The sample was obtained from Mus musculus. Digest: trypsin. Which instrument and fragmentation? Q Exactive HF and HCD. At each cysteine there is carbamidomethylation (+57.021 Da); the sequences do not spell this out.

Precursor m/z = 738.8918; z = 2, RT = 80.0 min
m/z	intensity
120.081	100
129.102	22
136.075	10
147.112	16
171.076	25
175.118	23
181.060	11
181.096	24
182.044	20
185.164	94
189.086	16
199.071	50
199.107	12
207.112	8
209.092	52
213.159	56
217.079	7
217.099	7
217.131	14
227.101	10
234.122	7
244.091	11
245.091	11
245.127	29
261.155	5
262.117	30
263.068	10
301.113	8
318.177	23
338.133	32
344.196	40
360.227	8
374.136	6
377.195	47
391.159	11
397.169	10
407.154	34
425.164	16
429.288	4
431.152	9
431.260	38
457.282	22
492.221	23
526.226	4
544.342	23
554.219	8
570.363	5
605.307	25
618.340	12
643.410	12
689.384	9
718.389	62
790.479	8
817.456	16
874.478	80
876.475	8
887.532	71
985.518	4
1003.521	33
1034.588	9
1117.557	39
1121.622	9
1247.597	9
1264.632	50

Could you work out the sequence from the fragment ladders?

For the precursor at m/z 738.8918 in charge state 2+, the neutral mass is 1475.769 Da.

y series, reading in from the C-terminus, initial value water plus a proton (19.018):
y1 175.118: +156.100 = R
y3 377.195: +202.077 = a gap, perhaps A + M, or D + S, or T + T
y4 492.221: +115.026 = D
y5 605.307: +113.086 = L/I
y6 718.389: +113.082 = L/I
y7 817.456: +99.067 = V
y8 874.478: +57.022 = G
y9 1003.521: +129.043 = E
y10 1117.557: +114.036 = N
y11 1264.632: +147.075 = F
End of the y ladder to MH+: 212.14 = a gap, perhaps L/I + V

From the N-terminus, the b series, with one proton (1.007) as its origin:
b2 213.159: +212.152 = a gap, perhaps L/I + V
b3 360.227: +147.068 = F

Together the steps give {212.152}FNEGVLLD{202.077}R, with each open stretch written as its mass. Read L as L or I.

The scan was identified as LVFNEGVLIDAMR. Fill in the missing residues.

The gap of 212.152 is LV, calculated 212.152.
The gap of 202.077 is AM, calculated 202.078.
Calculated mass 1475.781 Da; observed 1475.769 Da.

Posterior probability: 99%
Labelled peaks:
* 120.081 = imm(F)
* 175.118 = y1
* 185.164 = a2
* 213.159 = b2
* 234.122 = int(FN-CO)
* 244.091 = int(NE)
* 262.117 = int(FN)
* 301.113 = int(NEG)
* 360.227 = b3
* 377.195 = y3
* 391.159 = int(FNE)
* 492.221 = y4
* 605.307 = y5
* 718.389 = y6
* 817.456 = y7
* 874.478 = y8
* 985.518 = y9-H2O
* 1003.521 = y9
* 1117.557 = y10
* 1247.597 = y11-NH3
* 1264.632 = y11